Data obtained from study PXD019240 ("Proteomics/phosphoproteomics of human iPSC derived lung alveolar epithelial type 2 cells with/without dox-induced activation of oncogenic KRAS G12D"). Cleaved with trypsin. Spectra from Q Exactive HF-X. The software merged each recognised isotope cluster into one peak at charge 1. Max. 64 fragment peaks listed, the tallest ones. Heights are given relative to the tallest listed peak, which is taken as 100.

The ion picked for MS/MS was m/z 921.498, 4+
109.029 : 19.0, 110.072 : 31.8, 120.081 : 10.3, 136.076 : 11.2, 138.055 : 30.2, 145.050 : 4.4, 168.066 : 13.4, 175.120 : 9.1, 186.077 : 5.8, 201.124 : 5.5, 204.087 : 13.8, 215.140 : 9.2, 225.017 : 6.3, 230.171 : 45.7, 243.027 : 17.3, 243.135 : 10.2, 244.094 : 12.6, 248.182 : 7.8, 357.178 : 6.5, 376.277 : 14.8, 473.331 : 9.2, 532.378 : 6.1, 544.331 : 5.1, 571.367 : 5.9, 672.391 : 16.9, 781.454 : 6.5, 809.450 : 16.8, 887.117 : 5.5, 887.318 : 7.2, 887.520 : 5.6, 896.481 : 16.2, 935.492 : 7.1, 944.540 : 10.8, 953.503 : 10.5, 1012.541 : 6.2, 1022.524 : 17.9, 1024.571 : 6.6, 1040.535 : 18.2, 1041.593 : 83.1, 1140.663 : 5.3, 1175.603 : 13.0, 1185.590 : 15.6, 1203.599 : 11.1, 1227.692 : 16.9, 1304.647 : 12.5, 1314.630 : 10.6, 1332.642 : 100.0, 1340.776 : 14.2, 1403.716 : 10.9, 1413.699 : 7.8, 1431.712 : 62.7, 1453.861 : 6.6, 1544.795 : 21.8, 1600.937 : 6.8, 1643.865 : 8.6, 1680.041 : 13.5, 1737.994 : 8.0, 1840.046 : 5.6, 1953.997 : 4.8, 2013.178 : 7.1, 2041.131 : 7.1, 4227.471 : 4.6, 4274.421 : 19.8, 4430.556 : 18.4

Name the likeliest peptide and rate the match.
[TMT6plex]-SLNQHSGSYEVIVAEGESLLLSVPPGEEK[TMT6plex]R (confidence 98%)

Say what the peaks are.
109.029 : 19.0 unknown, 110.072 : 31.8 imm. H, 120.081 : 10.3 unknown, 136.076 : 11.2 imm. Y, 138.055 : 30.2 unknown, 145.050 : 4.4 unknown, 168.066 : 13.4 unknown, 175.120 : 9.1 y_1, 186.077 : 5.8 unknown, 201.124 : 5.5 internal SL, 204.087 : 13.8 unknown, 215.140 : 9.2 unknown, 225.017 : 6.3 unknown, 230.171 : 45.7 tag ion, 243.027 : 17.3 unknown, 243.135 : 10.2 unknown, 244.094 : 12.6 unknown, 248.182 : 7.8 unknown, 357.178 : 6.5 internal VAEG, 376.277 : 14.8 unknown, 473.331 : 9.2 unknown, 532.378 : 6.1 y_2, 544.331 : 5.1 b_3, 571.367 : 5.9 unknown, 672.391 : 16.9 b_4, 781.454 : 6.5 a_5, 809.450 : 16.8 b_5, 887.117 : 5.5 unknown, 887.318 : 7.2 unknown, 887.520 : 5.6 unknown, 896.481 : 16.2 b_6, 935.492 : 7.1 b_7-H2O, 944.540 : 10.8 y_6, 953.503 : 10.5 b_7, 1012.541 : 6.2 a_8, 1022.524 : 17.9 b_8-H2O, 1024.571 : 6.6 y_7-NH3, 1040.535 : 18.2 b_8, 1041.593 : 83.1 y_7, 1140.663 : 5.3 y_8, 1175.603 : 13.0 a_9, 1185.590 : 15.6 b_9-H2O, 1203.599 : 11.1 b_9, 1227.692 : 16.9 y_9, 1304.647 : 12.5 a_10, 1314.630 : 10.6 b_10-H2O, 1332.642 : 100.0 b_10, 1340.776 : 14.2 y_10, 1403.716 : 10.9 a_11, 1413.699 : 7.8 b_11-H2O, 1431.712 : 62.7 b_11, 1453.861 : 6.6 y_11, 1544.795 : 21.8 b_12, 1600.937 : 6.8 unknown, 1643.865 : 8.6 b_13, 1680.041 : 13.5 unknown, 1737.994 : 8.0 unknown, 1840.046 : 5.6 y_15, 1953.997 : 4.8 unknown, 2013.178 : 7.1 unknown, 2041.131 : 7.1 unknown, 4227.471 : 4.6 unknown, 4274.421 : 19.8 unknown, 4430.556 : 18.4 unknown

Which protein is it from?
Microtubule-actin cross-linking factor 1, isoforms 1/2/3/4/5 (MACF1, Q9UPN3), residues 4847 to 4876.